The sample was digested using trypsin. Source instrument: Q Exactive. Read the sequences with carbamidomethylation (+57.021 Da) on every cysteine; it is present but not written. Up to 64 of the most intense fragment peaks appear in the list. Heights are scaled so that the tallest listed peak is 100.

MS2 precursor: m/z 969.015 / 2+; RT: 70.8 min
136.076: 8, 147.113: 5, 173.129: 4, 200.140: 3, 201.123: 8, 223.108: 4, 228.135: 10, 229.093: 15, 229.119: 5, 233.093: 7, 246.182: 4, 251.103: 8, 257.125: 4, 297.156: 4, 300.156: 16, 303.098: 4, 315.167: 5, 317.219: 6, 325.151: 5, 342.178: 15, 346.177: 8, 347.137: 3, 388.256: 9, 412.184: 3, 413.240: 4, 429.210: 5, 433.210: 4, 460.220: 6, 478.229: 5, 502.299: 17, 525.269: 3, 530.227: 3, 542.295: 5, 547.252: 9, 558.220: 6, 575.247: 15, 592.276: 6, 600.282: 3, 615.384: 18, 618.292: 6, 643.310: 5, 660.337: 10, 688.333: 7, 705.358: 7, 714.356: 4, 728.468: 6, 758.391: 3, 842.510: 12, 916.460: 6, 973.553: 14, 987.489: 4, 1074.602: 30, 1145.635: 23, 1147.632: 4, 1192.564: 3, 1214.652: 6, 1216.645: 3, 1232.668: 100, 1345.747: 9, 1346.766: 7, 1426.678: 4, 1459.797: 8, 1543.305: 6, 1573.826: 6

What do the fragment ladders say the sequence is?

A neutral mass of 1936.015 Da follows from the precursor at m/z 969.015 with charge 2+.

Reading from the C-terminal end, the y series starts at water plus a proton (19.018):
y1 147.113: +128.095 = K
y2 246.182: +99.069 = V
y3 317.219: +71.037 = A
y4 388.256: +71.037 = A
y5 502.299: +114.043 = N
y6 615.384: +113.085 = L/I
y7 728.468: +113.084 = L/I
y8 842.510: +114.042 = N
y9 973.553: +131.043 = M
y10 1074.602: +101.049 = T
y11 1145.635: +71.033 = A
y12 1232.668: +87.033 = S
y13 1345.747: +113.079 = L/I
y14 1459.797: +114.050 = N
y15 1573.826: +114.029 = N
Last y -> MH+ (whole peptide): 363.20 = an unresolved gap

b series, N-terminal end first, starting from the mass of a proton (1.007):
b2 251.103: +250.096 = a gap, perhaps S + Y
b4 478.229: +227.126 = a gap, perhaps A + R, or L/I + N, or Q + V
b5 592.276: +114.047 = N
b6 705.358: +113.082 = L/I

Between the cleavages of b 251.103 and y 1573.826, by the precursor mass: 113.10 = L/I

That gives [250.096 Da]LNNLSATMNLLNAAVK; these steps do not settle the rest. Leu and Ile weigh the same, so both are written L.

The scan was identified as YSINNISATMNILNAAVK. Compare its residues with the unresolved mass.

YS accounts for the 250.096 gap (calc. 250.095).
The peptide's calculated mass is 1936.009 Da.

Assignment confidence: 99%
Ion assignments: 136.076 [imm Y]; 147.113 [y1+]; 173.129 [internal SI-CO]; 200.140 [internal IN-CO]; 201.123 [internal SI]; 223.108 [a2+]; 228.135 [internal IN]; 229.093 [internal NN]; 233.093 [b2-H2O+]; 246.182 [y2+]; 251.103 [b2+]; 257.125 [internal NAA]; 297.156 [internal SIN-H2O]; 315.167 [internal SIN]; 317.219 [y3+]; 342.178 [internal INN]; 346.177 [b3-H2O+]; 347.137 [internal TMN]; 388.256 [y4+]; 429.210 [internal SINN]; 460.220 [b4-H2O+]; 478.229 [b4+]; 502.299 [y5+]; 575.247 [b5-NH3+]; 592.276 [b5+]; 615.384 [y6+]; 688.333 [b6-NH3+]; 705.358 [b6+]; 728.468 [y7+]; 842.510 [y8+]; 973.553 [y9+]; 1074.602 [y10+]; 1145.635 [y11+]; 1214.652 [y12-H2O+]; 1232.668 [y12+]; 1345.747 [y13+]; 1459.797 [y14+]; 1573.826 [y15+]